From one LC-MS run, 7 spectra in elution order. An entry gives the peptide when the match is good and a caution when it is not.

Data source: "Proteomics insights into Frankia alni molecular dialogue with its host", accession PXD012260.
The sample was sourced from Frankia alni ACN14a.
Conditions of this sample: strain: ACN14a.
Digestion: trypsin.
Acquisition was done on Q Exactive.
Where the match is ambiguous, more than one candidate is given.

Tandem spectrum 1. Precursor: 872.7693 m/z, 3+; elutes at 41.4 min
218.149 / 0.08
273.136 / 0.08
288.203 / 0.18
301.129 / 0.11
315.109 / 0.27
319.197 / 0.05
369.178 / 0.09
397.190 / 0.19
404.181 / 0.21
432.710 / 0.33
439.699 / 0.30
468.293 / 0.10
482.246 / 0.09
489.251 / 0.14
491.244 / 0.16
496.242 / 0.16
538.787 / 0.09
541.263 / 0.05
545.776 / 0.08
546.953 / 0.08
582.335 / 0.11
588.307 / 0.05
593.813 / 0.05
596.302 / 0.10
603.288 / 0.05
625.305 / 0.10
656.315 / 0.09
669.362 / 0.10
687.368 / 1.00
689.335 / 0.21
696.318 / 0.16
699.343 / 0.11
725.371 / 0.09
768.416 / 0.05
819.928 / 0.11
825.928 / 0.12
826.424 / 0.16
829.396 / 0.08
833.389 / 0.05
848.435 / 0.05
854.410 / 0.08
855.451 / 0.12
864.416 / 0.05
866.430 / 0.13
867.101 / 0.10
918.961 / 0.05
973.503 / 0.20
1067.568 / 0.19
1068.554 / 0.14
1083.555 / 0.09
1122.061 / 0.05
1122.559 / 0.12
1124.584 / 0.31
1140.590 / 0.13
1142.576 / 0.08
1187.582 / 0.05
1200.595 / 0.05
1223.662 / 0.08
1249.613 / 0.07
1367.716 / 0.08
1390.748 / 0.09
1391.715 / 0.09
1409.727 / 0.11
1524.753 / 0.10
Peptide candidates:
1) ERQEHELVNNPDFGLLHNADLR 60%
Annotation:
218.149 / 0.08 (n/a)
273.136 / 0.08 (n/a)
288.203 / 0.18 (y2)
301.129 / 0.11 (n/a)
315.109 / 0.27 (n/a)
319.197 / 0.05 (n/a)
369.178 / 0.09 (n/a)
397.190 / 0.19 (b3-NH3)
404.181 / 0.21 (n/a)
432.710 / 0.33 (n/a)
439.699 / 0.30 (n/a)
468.293 / 0.10 (n/a)
482.246 / 0.09 (n/a)
489.251 / 0.14 (n/a)
491.244 / 0.16 (n/a)
496.242 / 0.16 (n/a)
538.787 / 0.09 (n/a)
541.263 / 0.05 (n/a)
545.776 / 0.08 (n/a)
546.953 / 0.08 (n/a)
582.335 / 0.11 (n/a)
588.307 / 0.05 (y5)
593.813 / 0.05 (n/a)
596.302 / 0.10 (n/a)
603.288 / 0.05 (n/a)
625.305 / 0.10 (b10²⁺)
656.315 / 0.09 (n/a)
669.362 / 0.10 (n/a)
687.368 / 1.00 (n/a)
689.335 / 0.21 (n/a)
696.318 / 0.16 (n/a)
699.343 / 0.11 (n/a)
725.371 / 0.09 (y6)
768.416 / 0.05 (n/a)
819.928 / 0.11 (n/a)
825.928 / 0.12 (n/a)
826.424 / 0.16 (n/a)
829.396 / 0.08 (n/a)
833.389 / 0.05 (b14²⁺)
848.435 / 0.05 (n/a)
854.410 / 0.08 (n/a)
855.451 / 0.12 (n/a)
864.416 / 0.05 (n/a)
866.430 / 0.13 (n/a)
867.101 / 0.10 (precursor-NH3³⁺)
918.961 / 0.05 (n/a)
973.503 / 0.20 (n/a)
1067.568 / 0.19 (n/a)
1068.554 / 0.14 (n/a)
1083.555 / 0.09 (n/a)
1122.061 / 0.05 (n/a)
1122.559 / 0.12 (n/a)
1124.584 / 0.31 (n/a)
1140.590 / 0.13 (n/a)
1142.576 / 0.08 (n/a)
1187.582 / 0.05 (n/a)
1200.595 / 0.05 (n/a)
1223.662 / 0.08 (n/a)
1249.613 / 0.07 (b10)
1367.716 / 0.08 (y12)
1390.748 / 0.09 (n/a)
1391.715 / 0.09 (n/a)
1409.727 / 0.11 (n/a)
1524.753 / 0.10 (n/a)

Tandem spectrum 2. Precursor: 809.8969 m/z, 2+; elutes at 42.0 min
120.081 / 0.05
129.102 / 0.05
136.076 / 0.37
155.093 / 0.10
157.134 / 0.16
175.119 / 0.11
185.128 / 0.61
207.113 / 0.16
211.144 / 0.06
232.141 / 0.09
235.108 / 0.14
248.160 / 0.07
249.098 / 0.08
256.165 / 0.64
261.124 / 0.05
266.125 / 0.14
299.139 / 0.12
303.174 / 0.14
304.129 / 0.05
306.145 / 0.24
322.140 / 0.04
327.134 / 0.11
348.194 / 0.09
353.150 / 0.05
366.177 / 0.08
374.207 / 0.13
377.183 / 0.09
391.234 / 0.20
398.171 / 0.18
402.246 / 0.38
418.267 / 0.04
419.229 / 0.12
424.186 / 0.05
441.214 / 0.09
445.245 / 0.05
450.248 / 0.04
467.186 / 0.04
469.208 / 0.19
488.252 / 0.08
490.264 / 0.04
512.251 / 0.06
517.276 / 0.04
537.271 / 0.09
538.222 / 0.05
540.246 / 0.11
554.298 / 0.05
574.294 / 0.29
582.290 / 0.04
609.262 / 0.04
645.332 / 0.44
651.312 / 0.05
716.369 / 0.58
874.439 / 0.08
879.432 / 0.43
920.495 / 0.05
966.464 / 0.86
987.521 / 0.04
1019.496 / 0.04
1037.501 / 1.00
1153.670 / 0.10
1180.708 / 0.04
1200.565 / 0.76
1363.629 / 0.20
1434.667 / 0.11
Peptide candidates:
1) IAAYYASYAAGDVAGR 99%
Chemical formula: C73H107N19O23
Mass error: +0.3 ppm
Annotation:
120.081 / 0.05 (n/a)
129.102 / 0.05 (n/a)
136.076 / 0.37 (immonium Y)
155.093 / 0.10 (n/a)
157.134 / 0.16 (a2)
175.119 / 0.11 (y1)
185.128 / 0.61 (b2)
207.113 / 0.16 (internal-AY-CO)
211.144 / 0.06 (n/a)
232.141 / 0.09 (y2)
235.108 / 0.14 (internal-AY)
248.160 / 0.07 (n/a)
249.098 / 0.08 (n/a)
256.165 / 0.64 (b3)
261.124 / 0.05 (n/a)
266.125 / 0.14 (n/a)
299.139 / 0.12 (internal-YY-CO)
303.174 / 0.14 (y3)
304.129 / 0.05 (internal-YAS-H2O)
306.145 / 0.24 (internal-AAY)
322.140 / 0.04 (internal-YAS)
327.134 / 0.11 (internal-YY)
348.194 / 0.09 (n/a)
353.150 / 0.05 (n/a)
366.177 / 0.08 (n/a)
374.207 / 0.13 (n/a)
377.183 / 0.09 (n/a)
391.234 / 0.20 (a4)
398.171 / 0.18 (internal-AYY)
402.246 / 0.38 (y4)
418.267 / 0.04 (n/a)
419.229 / 0.12 (b4)
424.186 / 0.05 (n/a)
441.214 / 0.09 (n/a)
445.245 / 0.05 (n/a)
450.248 / 0.04 (n/a)
467.186 / 0.04 (n/a)
469.208 / 0.19 (internal-AAYY)
488.252 / 0.08 (n/a)
490.264 / 0.04 (n/a)
512.251 / 0.06 (n/a)
517.276 / 0.04 (y5)
537.271 / 0.09 (n/a)
538.222 / 0.05 (n/a)
540.246 / 0.11 (n/a)
554.298 / 0.05 (a5)
574.294 / 0.29 (y6)
582.290 / 0.04 (b5)
609.262 / 0.04 (n/a)
645.332 / 0.44 (y7)
651.312 / 0.05 (n/a)
716.369 / 0.58 (y8)
874.439 / 0.08 (n/a)
879.432 / 0.43 (y9)
920.495 / 0.05 (n/a)
966.464 / 0.86 (y10)
987.521 / 0.04 (n/a)
1019.496 / 0.04 (y11-H2O)
1037.501 / 1.00 (y11)
1153.670 / 0.10 (n/a)
1180.708 / 0.04 (n/a)
1200.565 / 0.76 (y12)
1363.629 / 0.20 (y13)
1434.667 / 0.11 (y14)

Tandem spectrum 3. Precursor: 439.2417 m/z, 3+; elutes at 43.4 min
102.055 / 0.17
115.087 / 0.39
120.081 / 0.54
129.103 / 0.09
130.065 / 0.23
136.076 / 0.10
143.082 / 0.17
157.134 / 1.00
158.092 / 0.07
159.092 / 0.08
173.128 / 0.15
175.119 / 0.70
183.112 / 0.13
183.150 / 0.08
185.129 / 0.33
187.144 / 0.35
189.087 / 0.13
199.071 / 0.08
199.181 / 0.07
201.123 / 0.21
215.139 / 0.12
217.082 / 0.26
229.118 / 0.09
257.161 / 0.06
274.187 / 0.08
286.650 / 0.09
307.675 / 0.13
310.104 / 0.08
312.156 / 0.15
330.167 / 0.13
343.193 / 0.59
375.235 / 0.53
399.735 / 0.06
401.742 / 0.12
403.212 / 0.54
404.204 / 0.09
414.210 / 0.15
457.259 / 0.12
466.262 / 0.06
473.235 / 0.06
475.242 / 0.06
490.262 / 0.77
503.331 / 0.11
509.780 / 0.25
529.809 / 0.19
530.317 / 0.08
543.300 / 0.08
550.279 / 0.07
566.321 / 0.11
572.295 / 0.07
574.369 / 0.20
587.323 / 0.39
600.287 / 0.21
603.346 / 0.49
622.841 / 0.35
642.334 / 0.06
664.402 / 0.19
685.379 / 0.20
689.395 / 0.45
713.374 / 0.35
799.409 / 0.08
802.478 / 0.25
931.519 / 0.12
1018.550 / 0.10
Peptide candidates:
1) AADRWLLDTVR 99%
Chemical formula: C58H94N18O17
Mass error: -0.9 ppm
Annotation:
102.055 / 0.17 (n/a)
115.087 / 0.39 (a2)
120.081 / 0.54 (n/a)
129.103 / 0.09 (n/a)
130.065 / 0.23 (n/a)
136.076 / 0.10 (n/a)
143.082 / 0.17 (b2)
157.134 / 1.00 (n/a)
158.092 / 0.07 (y1-NH3)
159.092 / 0.08 (immonium W)
173.128 / 0.15 (n/a)
175.119 / 0.70 (y1)
183.112 / 0.13 (n/a)
183.150 / 0.08 (n/a)
185.129 / 0.33 (n/a)
187.144 / 0.35 (n/a)
189.087 / 0.13 (n/a)
199.071 / 0.08 (n/a)
199.181 / 0.07 (n/a)
201.123 / 0.21 (n/a)
215.139 / 0.12 (n/a)
217.082 / 0.26 (n/a)
229.118 / 0.09 (n/a)
257.161 / 0.06 (y2-NH3)
274.187 / 0.08 (y2)
286.650 / 0.09 (n/a)
307.675 / 0.13 (n/a)
310.104 / 0.08 (n/a)
312.156 / 0.15 (internal-LDT-H2O)
330.167 / 0.13 (internal-LDT)
343.193 / 0.59 (n/a)
375.235 / 0.53 (y3)
399.735 / 0.06 (n/a)
401.742 / 0.12 (n/a)
403.212 / 0.54 (n/a)
404.204 / 0.09 (n/a)
414.210 / 0.15 (b4)
457.259 / 0.12 (n/a)
466.262 / 0.06 (n/a)
473.235 / 0.06 (y4-NH3)
475.242 / 0.06 (n/a)
490.262 / 0.77 (y4)
503.331 / 0.11 (n/a)
509.780 / 0.25 (n/a)
529.809 / 0.19 (y8²⁺)
530.317 / 0.08 (n/a)
543.300 / 0.08 (n/a)
550.279 / 0.07 (n/a)
566.321 / 0.11 (n/a)
572.295 / 0.07 (a5)
574.369 / 0.20 (n/a)
587.323 / 0.39 (y9²⁺)
600.287 / 0.21 (b5)
603.346 / 0.49 (y5)
622.841 / 0.35 (y10²⁺)
642.334 / 0.06 (n/a)
664.402 / 0.19 (n/a)
685.379 / 0.20 (a6)
689.395 / 0.45 (n/a)
713.374 / 0.35 (b6)
799.409 / 0.08 (n/a)
802.478 / 0.25 (n/a)
931.519 / 0.12 (n/a)
1018.550 / 0.10 (n/a)
Further peaks fit a co-eluting peptide: AILSEIDASLKR/3 at m/z 439.26, with 185.129 b2 | 503.331 y4 | 574.369 y5 | 689.395 y6 | 802.478 y7 | 931.519 y8 | 1018.550 y9

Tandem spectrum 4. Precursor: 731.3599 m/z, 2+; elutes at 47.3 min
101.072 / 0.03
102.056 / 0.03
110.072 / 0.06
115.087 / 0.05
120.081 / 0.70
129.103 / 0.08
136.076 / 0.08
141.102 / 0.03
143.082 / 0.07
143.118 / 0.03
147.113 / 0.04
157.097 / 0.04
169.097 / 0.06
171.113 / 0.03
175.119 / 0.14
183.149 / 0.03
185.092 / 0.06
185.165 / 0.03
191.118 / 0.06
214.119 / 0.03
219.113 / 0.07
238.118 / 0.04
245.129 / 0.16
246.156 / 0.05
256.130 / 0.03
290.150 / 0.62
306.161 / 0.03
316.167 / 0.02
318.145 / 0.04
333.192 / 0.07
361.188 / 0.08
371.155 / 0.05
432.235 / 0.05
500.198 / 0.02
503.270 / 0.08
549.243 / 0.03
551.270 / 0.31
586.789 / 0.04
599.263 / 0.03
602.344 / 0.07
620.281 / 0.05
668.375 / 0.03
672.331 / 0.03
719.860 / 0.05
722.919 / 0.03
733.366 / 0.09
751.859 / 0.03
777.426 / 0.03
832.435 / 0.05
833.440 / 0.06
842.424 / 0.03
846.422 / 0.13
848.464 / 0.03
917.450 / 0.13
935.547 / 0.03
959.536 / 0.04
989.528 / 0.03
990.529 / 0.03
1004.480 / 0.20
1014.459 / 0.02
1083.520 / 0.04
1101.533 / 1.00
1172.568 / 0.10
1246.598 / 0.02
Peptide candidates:
1) AAFAPSADEVAWAR 99%
Chemical formula: C66H96N18O20
Mass error: +0.3 ppm
Annotation:
101.072 / 0.03 (n/a)
102.056 / 0.03 (immonium E)
110.072 / 0.06 (n/a)
115.087 / 0.05 (a2)
120.081 / 0.70 (immonium F)
129.103 / 0.08 (n/a)
136.076 / 0.08 (n/a)
141.102 / 0.03 (internal-AP-CO)
143.082 / 0.07 (b2)
143.118 / 0.03 (internal-VA-CO)
147.113 / 0.04 (n/a)
157.097 / 0.04 (internal-PS-CO)
169.097 / 0.06 (internal-AP)
171.113 / 0.03 (internal-VA)
175.119 / 0.14 (y1)
183.149 / 0.03 (n/a)
185.092 / 0.06 (internal-PS)
185.165 / 0.03 (n/a)
191.118 / 0.06 (internal-AF-CO)
214.119 / 0.03 (n/a)
219.113 / 0.07 (internal-AF)
238.118 / 0.04 (internal-APS-H2O)
245.129 / 0.16 (n/a)
246.156 / 0.05 (y2)
256.130 / 0.03 (internal-APS)
290.150 / 0.62 (b3)
306.161 / 0.03 (n/a)
316.167 / 0.02 (internal-FAP)
318.145 / 0.04 (n/a)
333.192 / 0.07 (a4)
361.188 / 0.08 (b4)
371.155 / 0.05 (internal-PSAD)
432.235 / 0.05 (y3)
500.198 / 0.02 (internal-PSADE)
503.270 / 0.08 (y4)
549.243 / 0.03 (n/a)
551.270 / 0.31 (y10²⁺)
586.789 / 0.04 (y11²⁺)
599.263 / 0.03 (n/a)
602.344 / 0.07 (y5)
620.281 / 0.05 (n/a)
668.375 / 0.03 (n/a)
672.331 / 0.03 (n/a)
719.860 / 0.05 (n/a)
722.919 / 0.03 (n/a)
733.366 / 0.09 (n/a)
751.859 / 0.03 (n/a)
777.426 / 0.03 (n/a)
832.435 / 0.05 (n/a)
833.440 / 0.06 (n/a)
842.424 / 0.03 (n/a)
846.422 / 0.13 (n/a)
848.464 / 0.03 (n/a)
917.450 / 0.13 (y8)
935.547 / 0.03 (n/a)
959.536 / 0.04 (n/a)
989.528 / 0.03 (n/a)
990.529 / 0.03 (n/a)
1004.480 / 0.20 (y9)
1014.459 / 0.02 (n/a)
1083.520 / 0.04 (y10-H2O)
1101.533 / 1.00 (y10)
1172.568 / 0.10 (y11)
1246.598 / 0.02 (n/a)

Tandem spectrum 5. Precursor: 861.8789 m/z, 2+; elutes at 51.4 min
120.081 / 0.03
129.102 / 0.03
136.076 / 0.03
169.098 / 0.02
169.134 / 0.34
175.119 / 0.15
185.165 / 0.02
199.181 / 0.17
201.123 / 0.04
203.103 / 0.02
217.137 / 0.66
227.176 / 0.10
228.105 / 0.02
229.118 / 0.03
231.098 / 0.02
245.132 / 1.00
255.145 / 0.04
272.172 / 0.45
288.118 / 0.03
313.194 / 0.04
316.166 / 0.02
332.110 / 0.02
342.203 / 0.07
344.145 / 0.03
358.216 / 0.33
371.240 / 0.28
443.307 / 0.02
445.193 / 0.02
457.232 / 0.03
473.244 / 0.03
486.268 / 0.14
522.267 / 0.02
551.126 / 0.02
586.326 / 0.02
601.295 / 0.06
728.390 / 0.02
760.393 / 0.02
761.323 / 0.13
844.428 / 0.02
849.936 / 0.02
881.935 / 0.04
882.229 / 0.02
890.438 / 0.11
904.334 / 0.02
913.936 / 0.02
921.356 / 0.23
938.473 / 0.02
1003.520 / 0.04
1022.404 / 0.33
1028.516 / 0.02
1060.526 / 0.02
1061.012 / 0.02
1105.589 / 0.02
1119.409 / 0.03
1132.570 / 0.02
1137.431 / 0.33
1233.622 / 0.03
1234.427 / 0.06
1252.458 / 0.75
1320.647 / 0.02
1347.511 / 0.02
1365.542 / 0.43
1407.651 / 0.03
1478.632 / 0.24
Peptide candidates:
1) LMLLDDTC[Carbamidomethyl]C[Carbamidomethyl]DDVPR 99%
Chemical formula: C69H115N19O26S3
Mass error: +0.6 ppm
Annotation:
120.081 / 0.03 (n/a)
129.102 / 0.03 (n/a)
136.076 / 0.03 (n/a)
169.098 / 0.02 (n/a)
169.134 / 0.34 (n/a)
175.119 / 0.15 (y1)
185.165 / 0.02 (n/a)
199.181 / 0.17 (internal-LL-CO)
201.123 / 0.04 (internal-LD-CO)
203.103 / 0.02 (n/a)
217.137 / 0.66 (a2)
227.176 / 0.10 (internal-LL)
228.105 / 0.02 (n/a)
229.118 / 0.03 (internal-LD)
231.098 / 0.02 (n/a)
245.132 / 1.00 (b2)
255.145 / 0.04 (y2-NH3)
272.172 / 0.45 (y2)
288.118 / 0.03 (n/a)
313.194 / 0.04 (n/a)
316.166 / 0.02 (n/a)
332.110 / 0.02 (internal-DDT)
342.203 / 0.07 (internal-LLD)
344.145 / 0.03 (internal-LDD)
358.216 / 0.33 (b3)
371.240 / 0.28 (y3)
443.307 / 0.02 (n/a)
445.193 / 0.02 (internal-LDDT)
457.232 / 0.03 (internal-LLDD)
473.244 / 0.03 (internal-MLLD)
486.268 / 0.14 (y4)
522.267 / 0.02 (n/a)
551.126 / 0.02 (internal-C[Carbamidomethyl]C[Carbamidomethyl]DD)
586.326 / 0.02 (b5)
601.295 / 0.06 (y5)
728.390 / 0.02 (n/a)
760.393 / 0.02 (n/a)
761.323 / 0.13 (y6)
844.428 / 0.02 (n/a)
849.936 / 0.02 (n/a)
881.935 / 0.04 (n/a)
882.229 / 0.02 (n/a)
890.438 / 0.11 (n/a)
904.334 / 0.02 (y7-NH3)
913.936 / 0.02 (n/a)
921.356 / 0.23 (y7)
938.473 / 0.02 (n/a)
1003.520 / 0.04 (n/a)
1022.404 / 0.33 (y8)
1028.516 / 0.02 (n/a)
1060.526 / 0.02 (n/a)
1061.012 / 0.02 (n/a)
1105.589 / 0.02 (n/a)
1119.409 / 0.03 (n/a)
1132.570 / 0.02 (n/a)
1137.431 / 0.33 (y9)
1233.622 / 0.03 (n/a)
1234.427 / 0.06 (n/a)
1252.458 / 0.75 (y10)
1320.647 / 0.02 (n/a)
1347.511 / 0.02 (n/a)
1365.542 / 0.43 (y11)
1407.651 / 0.03 (n/a)
1478.632 / 0.24 (y12)

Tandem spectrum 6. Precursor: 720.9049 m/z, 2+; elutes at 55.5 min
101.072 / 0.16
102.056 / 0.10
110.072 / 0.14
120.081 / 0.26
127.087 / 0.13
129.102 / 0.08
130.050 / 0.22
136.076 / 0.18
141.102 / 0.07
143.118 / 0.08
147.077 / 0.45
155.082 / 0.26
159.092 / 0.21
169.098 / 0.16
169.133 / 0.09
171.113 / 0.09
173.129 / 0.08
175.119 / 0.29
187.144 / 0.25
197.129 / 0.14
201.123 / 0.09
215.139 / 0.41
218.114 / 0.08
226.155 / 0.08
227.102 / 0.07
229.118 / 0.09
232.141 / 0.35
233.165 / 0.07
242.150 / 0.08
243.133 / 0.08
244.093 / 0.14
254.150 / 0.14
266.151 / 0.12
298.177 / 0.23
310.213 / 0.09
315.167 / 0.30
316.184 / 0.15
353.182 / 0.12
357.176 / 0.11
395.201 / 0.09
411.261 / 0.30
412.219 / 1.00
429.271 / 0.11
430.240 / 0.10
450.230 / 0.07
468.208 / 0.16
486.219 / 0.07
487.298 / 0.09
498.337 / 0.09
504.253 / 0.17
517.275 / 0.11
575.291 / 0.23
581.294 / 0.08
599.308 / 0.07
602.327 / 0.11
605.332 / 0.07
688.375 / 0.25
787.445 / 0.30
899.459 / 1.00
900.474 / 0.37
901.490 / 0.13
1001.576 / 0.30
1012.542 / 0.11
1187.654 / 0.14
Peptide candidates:
1) GPVWTIVLAGGGGTR 99%
Chemical formula: C65H105N19O18
Mass error: +4.7 ppm
Annotation:
101.072 / 0.16 (n/a)
102.056 / 0.10 (n/a)
110.072 / 0.14 (n/a)
120.081 / 0.26 (n/a)
127.087 / 0.13 (a2)
129.102 / 0.08 (n/a)
130.050 / 0.22 (n/a)
136.076 / 0.18 (n/a)
141.102 / 0.07 (n/a)
143.118 / 0.08 (n/a)
147.077 / 0.45 (n/a)
155.082 / 0.26 (b2)
159.092 / 0.21 (immonium W)
169.098 / 0.16 (n/a)
169.133 / 0.09 (n/a)
171.113 / 0.09 (n/a)
173.129 / 0.08 (n/a)
175.119 / 0.29 (y1)
187.144 / 0.25 (n/a)
197.129 / 0.14 (n/a)
201.123 / 0.09 (n/a)
215.139 / 0.41 (n/a)
218.114 / 0.08 (n/a)
226.155 / 0.08 (a3)
227.102 / 0.07 (n/a)
229.118 / 0.09 (n/a)
232.141 / 0.35 (n/a)
233.165 / 0.07 (n/a)
242.150 / 0.08 (internal-LAG)
243.133 / 0.08 (n/a)
244.093 / 0.14 (n/a)
254.150 / 0.14 (b3)
266.151 / 0.12 (n/a)
298.177 / 0.23 (n/a)
310.213 / 0.09 (n/a)
315.167 / 0.30 (n/a)
316.184 / 0.15 (n/a)
353.182 / 0.12 (n/a)
357.176 / 0.11 (n/a)
395.201 / 0.09 (n/a)
411.261 / 0.30 (n/a)
412.219 / 1.00 (n/a)
429.271 / 0.11 (n/a)
430.240 / 0.10 (n/a)
450.230 / 0.07 (n/a)
468.208 / 0.16 (n/a)
486.219 / 0.07 (n/a)
487.298 / 0.09 (n/a)
498.337 / 0.09 (n/a)
504.253 / 0.17 (y6)
517.275 / 0.11 (n/a)
575.291 / 0.23 (y7)
581.294 / 0.08 (n/a)
599.308 / 0.07 (n/a)
602.327 / 0.11 (n/a)
605.332 / 0.07 (n/a)
688.375 / 0.25 (y8)
787.445 / 0.30 (y9)
899.459 / 1.00 (n/a)
900.474 / 0.37 (n/a)
901.490 / 0.13 (n/a)
1001.576 / 0.30 (y11)
1012.542 / 0.11 (n/a)
1187.654 / 0.14 (y12)

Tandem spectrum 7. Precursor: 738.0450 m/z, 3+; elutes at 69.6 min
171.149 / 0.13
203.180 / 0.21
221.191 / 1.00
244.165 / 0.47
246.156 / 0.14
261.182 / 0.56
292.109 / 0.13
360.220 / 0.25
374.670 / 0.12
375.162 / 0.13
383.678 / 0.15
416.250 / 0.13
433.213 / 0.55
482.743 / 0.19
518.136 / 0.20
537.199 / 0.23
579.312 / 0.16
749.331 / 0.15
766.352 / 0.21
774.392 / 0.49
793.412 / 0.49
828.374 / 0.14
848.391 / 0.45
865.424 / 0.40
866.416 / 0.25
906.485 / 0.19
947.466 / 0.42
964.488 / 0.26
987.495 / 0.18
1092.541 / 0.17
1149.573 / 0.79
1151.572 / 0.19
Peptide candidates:
1) QEGNHTVVVVGGEIDVYTAPK 99%
Chemical formula: C97H154N26O33
Mass error: -1.8 ppm
Annotation:
171.149 / 0.13 (n/a)
203.180 / 0.21 (n/a)
221.191 / 1.00 (n/a)
244.165 / 0.47 (y2)
246.156 / 0.14 (n/a)
261.182 / 0.56 (n/a)
292.109 / 0.13 (n/a)
360.220 / 0.25 (n/a)
374.670 / 0.12 (b7-H2O²⁺)
375.162 / 0.13 (b7-NH3²⁺)
383.678 / 0.15 (b7²⁺)
416.250 / 0.13 (y4)
433.213 / 0.55 (b8²⁺)
482.743 / 0.19 (b9²⁺)
518.136 / 0.20 (n/a)
537.199 / 0.23 (n/a)
579.312 / 0.16 (y5)
749.331 / 0.15 (b7-NH3)
766.352 / 0.21 (b7)
774.392 / 0.49 (n/a)
793.412 / 0.49 (y7)
828.374 / 0.14 (n/a)
848.391 / 0.45 (b8-NH3)
865.424 / 0.40 (b8)
866.416 / 0.25 (n/a)
906.485 / 0.19 (y8)
947.466 / 0.42 (b9-NH3)
964.488 / 0.26 (b9)
987.495 / 0.18 (n/a)
1092.541 / 0.17 (y10)
1149.573 / 0.79 (y11)
1151.572 / 0.19 (n/a)